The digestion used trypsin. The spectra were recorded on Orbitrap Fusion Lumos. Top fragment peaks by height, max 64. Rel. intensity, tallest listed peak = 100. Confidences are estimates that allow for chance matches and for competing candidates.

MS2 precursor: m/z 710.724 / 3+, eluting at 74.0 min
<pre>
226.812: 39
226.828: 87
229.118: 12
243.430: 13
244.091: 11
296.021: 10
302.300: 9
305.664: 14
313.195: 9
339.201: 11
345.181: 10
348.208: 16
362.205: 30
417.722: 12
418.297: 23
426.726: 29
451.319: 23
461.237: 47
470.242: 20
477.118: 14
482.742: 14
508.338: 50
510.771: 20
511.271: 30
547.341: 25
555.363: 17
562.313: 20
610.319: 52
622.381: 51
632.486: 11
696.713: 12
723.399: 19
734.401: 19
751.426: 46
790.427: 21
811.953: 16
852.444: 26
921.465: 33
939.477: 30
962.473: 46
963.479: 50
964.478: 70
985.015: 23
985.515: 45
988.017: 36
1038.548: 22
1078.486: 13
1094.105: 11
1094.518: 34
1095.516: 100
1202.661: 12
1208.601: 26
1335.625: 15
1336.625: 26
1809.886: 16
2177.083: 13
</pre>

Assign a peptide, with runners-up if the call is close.
[TMTpro]-GM[Oxidation]TLESVVELENGK[TMTpro] - very strong, 99%

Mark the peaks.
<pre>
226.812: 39 [none]
226.828: 87 [none]
229.118: 12 [none]
243.430: 13 [none]
244.091: 11 [none]
296.021: 10 [none]
302.300: 9 [none]
305.664: 14 [none]
313.195: 9 [none]
339.201: 11 [none]
345.181: 10 [none]
348.208: 16 [none]
362.205: 30 [none]
417.722: 12 [none]
418.297: 23 [none]
426.726: 29 [none]
451.319: 23 [y1]
461.237: 47 [none]
470.242: 20 [none]
477.118: 14 [none]
482.742: 14 [none]
508.338: 50 [y2]
510.771: 20 [none]
511.271: 30 [none]
547.341: 25 [none]
555.363: 17 [none]
562.313: 20 [none]
610.319: 52 [b3]
622.381: 51 [y3]
632.486: 11 [none]
696.713: 12 [none]
723.399: 19 [b4]
734.401: 19 [y4-NH3]
751.426: 46 [y4]
790.427: 21 [none]
811.953: 16 [none]
852.444: 26 [b5]
921.465: 33 [b6-H2O]
939.477: 30 [b6]
962.473: 46 [none]
963.479: 50 [none]
964.478: 70 [none]
985.015: 23 [none]
985.515: 45 [none]
988.017: 36 [none]
1038.548: 22 [b7]
1078.486: 13 [none]
1094.105: 11 [none]
1094.518: 34 [none]
1095.516: 100 [none]
1202.661: 12 [b9-CH4SO]
1208.601: 26 [none]
1335.625: 15 [none]
1336.625: 26 [none]
1809.886: 16 [none]
2177.083: 13 [none]
</pre>

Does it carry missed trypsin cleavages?
No.